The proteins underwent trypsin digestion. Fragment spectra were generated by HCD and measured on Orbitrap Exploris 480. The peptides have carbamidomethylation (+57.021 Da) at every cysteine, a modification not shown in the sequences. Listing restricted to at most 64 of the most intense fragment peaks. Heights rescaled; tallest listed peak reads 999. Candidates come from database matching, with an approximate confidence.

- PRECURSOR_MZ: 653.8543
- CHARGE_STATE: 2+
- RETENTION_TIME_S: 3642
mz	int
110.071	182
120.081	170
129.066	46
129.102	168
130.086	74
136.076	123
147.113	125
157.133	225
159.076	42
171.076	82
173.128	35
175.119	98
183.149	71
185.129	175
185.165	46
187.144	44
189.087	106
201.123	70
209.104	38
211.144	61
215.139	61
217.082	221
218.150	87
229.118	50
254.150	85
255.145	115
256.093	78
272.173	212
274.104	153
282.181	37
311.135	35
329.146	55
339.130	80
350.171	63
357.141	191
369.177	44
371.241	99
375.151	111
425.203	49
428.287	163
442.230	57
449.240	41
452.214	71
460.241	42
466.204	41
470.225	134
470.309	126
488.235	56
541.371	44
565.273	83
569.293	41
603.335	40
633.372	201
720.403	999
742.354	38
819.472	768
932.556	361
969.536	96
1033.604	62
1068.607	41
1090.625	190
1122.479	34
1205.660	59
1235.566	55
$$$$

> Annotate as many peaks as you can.
136.076: imm(Y), 159.076: internal GT, 175.119: y1, 187.144: internal TL-CO, 189.087: a2, 215.139: internal TL, 217.082: b2, 255.145: y2-NH3, 256.093: b3-H2O, 272.173: y2, 274.104: b3, 350.171: internal VSY, 357.141: b4-H2O, 371.241: y3, 375.151: b4, 449.240: internal VSYV, 460.241: a5, 470.225: b5-H2O, 470.309: y4, 488.235: b5, 569.293: b6-H2O, 603.335: y11++, 633.372: y5, 720.403: y6, 819.472: y7, 932.556: y8, 1033.604: y9, 1090.625: y10, 1205.660: y11

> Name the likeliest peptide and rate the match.
TDGTLVSYVVPR
Probability: 99%
Alternatives: none

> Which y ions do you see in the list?
y1, y2, y3, y4, y5, y6, y7, y8, y9, y10 and y11.

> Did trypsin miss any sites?
Zero.